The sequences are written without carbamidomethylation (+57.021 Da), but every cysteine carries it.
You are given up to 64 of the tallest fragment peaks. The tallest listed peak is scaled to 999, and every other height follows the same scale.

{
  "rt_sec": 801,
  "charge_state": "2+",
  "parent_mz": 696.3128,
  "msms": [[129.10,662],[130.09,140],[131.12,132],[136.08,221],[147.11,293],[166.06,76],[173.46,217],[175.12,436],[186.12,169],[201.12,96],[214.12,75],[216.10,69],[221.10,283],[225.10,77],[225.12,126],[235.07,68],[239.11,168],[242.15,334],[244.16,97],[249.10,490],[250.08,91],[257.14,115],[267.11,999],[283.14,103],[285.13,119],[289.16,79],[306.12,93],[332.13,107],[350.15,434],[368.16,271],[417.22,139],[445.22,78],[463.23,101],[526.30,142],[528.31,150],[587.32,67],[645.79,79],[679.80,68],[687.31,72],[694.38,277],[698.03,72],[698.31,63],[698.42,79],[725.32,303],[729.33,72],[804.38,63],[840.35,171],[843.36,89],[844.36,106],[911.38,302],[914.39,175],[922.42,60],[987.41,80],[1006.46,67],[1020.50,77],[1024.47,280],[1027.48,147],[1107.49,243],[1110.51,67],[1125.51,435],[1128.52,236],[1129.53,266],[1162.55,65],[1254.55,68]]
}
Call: EHTLADSAYNDR
Posterior probability: 99%
Mods: none | Formula: C57H86N18O23 | Calculated monoisotopic mass: 1390.6113 Da | Error: -0.2 ppm
Fragment matches: 136.08 is immonium Y, 175.12 is y1, 239.11 is a2, 249.10 is b2-H2O, 267.11 is b2, 350.15 is b3-H2O, 368.16 is b3, 463.23 is b4-H2O, 687.31 is prec-H2O^2, 725.32 is y6, 840.35 is y7, 911.38 is y8, 1006.46 is y9-H2O, 1024.47 is y9, 1125.51 is y10

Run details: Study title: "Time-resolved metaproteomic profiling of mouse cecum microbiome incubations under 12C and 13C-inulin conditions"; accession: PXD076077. Proteins were cut into peptides with trypsin. Which instrument and fragmentation? Orbitrap Fusion and HCD.